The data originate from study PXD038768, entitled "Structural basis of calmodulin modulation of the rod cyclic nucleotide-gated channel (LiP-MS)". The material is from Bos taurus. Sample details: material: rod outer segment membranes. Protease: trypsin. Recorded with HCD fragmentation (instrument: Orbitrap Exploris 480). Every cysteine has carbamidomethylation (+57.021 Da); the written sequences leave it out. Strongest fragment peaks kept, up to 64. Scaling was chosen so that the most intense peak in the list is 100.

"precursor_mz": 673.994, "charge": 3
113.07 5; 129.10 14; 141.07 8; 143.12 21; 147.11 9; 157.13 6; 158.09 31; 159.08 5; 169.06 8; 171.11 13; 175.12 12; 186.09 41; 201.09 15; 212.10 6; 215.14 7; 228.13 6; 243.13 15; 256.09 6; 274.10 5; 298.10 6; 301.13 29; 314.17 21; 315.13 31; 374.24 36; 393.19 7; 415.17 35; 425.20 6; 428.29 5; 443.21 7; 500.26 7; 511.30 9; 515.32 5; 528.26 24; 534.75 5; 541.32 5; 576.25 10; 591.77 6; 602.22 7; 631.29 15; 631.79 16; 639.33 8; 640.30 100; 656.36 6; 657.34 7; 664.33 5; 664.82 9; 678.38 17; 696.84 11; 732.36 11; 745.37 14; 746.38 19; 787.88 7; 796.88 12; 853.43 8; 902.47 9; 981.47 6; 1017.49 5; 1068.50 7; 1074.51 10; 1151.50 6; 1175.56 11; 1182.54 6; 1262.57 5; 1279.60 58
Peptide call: NAELEAIPNSGMDHTHRK (99%)
Modifications: none | Chemical formula: C83H134N28O29S | Bond coverage: 12 of 17 | Source protein: Choline transporter-like protein (SLC44A1, A0AAA9T4C9) | Measured neutral mass: 2018.960 Da
Peaks accounted for: y1-H2O 129.10, y1 147.11, a2 158.09, b2-NH3 169.06, b2 186.09, int(AE) 201.09, int(PN) 212.10, int(EL-CO) 215.14, int(EL) 243.13, b3-NH3 298.10, int(AEL) 314.17, b3 315.13, int(AELE) 443.21, y9 2+ 534.75, y4 541.32, y10 2+ 591.77, int(PNSGMD) 602.22, y11-H2O 2+ 631.29, y11-NH3 2+ 631.79, y11 2+ 640.30, y5 678.38, y12 2+ 696.84, y13 2+ 732.36, y14-H2O 2+ 787.88, y14 2+ 796.88, y15 2+ 853.43, y8 981.47, y9 1068.50, y10 1182.54, y11-NH3 1262.57, y11 1279.60